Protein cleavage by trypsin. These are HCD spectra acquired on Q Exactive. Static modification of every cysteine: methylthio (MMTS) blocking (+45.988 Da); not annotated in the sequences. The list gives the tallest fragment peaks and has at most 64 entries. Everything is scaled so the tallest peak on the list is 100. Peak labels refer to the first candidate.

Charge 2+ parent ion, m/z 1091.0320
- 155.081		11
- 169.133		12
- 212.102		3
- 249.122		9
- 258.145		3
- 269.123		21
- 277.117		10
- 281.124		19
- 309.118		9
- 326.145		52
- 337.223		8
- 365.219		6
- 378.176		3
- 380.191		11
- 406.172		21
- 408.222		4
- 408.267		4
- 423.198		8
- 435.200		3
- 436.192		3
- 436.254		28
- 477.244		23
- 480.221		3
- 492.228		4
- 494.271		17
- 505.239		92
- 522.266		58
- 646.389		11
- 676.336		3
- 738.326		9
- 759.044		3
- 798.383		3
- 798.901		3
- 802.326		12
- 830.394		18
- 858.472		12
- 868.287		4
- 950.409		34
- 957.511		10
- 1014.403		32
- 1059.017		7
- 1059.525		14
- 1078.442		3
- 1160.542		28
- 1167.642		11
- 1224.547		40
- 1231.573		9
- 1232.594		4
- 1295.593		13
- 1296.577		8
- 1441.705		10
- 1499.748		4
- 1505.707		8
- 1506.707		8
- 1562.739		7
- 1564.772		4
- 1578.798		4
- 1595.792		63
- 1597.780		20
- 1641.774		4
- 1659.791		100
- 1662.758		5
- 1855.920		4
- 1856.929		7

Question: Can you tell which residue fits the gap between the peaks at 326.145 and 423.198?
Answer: Observed 97.053, residue mass 97.053, matched to proline (P).

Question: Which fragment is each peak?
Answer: b2 155.081 | b3 212.102 | y2-H2O 258.145 | PGN internal 269.123 | b4-NH3 309.118 | b4 326.145 | PGPL internal 365.219 | b5-NH3 406.172 | NPVP internal 408.222 | b5 423.198 | PGPLA internal 436.254 | y4 492.228 | a6 494.271 | b6-NH3 505.239 | b6 522.266 | b8 676.336 | y6-CH4SO 738.326 | y6 802.326 | y15^2 830.394 | y8-CH4SO 950.409 | b11 957.511 | y8 1014.403 | y10-CH4SO 1160.542 | b13 1167.642 | y10 1224.547 | y11-CH4SO 1231.573 | y11 1295.593 | y13 1505.707 | y13 isotope 1506.707 | y14 1562.739 | y15-CH4SO 1595.792 | y15-H2O 1641.774 | y15 1659.791 | y17 1855.920 | y17 isotope 1856.929

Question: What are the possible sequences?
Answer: GPGNPVPGPLAPLPDYM[Oxidation]SEEK (prob. 0.99)